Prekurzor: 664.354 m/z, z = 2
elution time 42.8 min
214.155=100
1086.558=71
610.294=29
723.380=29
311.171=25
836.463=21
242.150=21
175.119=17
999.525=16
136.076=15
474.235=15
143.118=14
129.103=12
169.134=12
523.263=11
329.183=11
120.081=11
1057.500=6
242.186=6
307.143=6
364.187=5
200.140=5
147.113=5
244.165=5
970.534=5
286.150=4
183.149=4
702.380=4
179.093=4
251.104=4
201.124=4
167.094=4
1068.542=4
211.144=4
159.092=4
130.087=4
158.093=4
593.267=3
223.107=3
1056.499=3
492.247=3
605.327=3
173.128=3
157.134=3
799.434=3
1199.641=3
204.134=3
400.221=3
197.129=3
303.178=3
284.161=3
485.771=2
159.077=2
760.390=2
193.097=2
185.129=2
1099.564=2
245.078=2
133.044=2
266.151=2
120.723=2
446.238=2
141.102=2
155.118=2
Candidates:
  [+57.0215]-AISYLISGYQR: 0.80
  something else: 0.20
Observed mass: 1326.693 Da
Fragment annotation: 175.119 (y1), 303.178 (y2), 523.263 (y4), 610.294 (y5), 723.380 (y6), 836.463 (y7), 999.525 (y8), 1086.558 (y9), 1199.641 (y10), 242.150 (b2), 329.183 (b3), 492.247 (b4), 605.327 (b5), 158.093 (y1-NH3), 286.150 (y2-NH3), 593.267 (y5-NH3), 1068.542 (y9-H2O), 311.171 (b3-H2O), 474.235 (b4-H2O), 214.155 (a2), 173.128 (IS-CO internal), 201.124 (IS internal), 223.107 (SY-CO internal), 251.104 (SY internal), 364.187 (ISY internal), 136.076 (immonium Y)

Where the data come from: Proteins were subjected to digestion with trypsin. Fragment spectra were generated by HCD and measured on Q Exactive HF.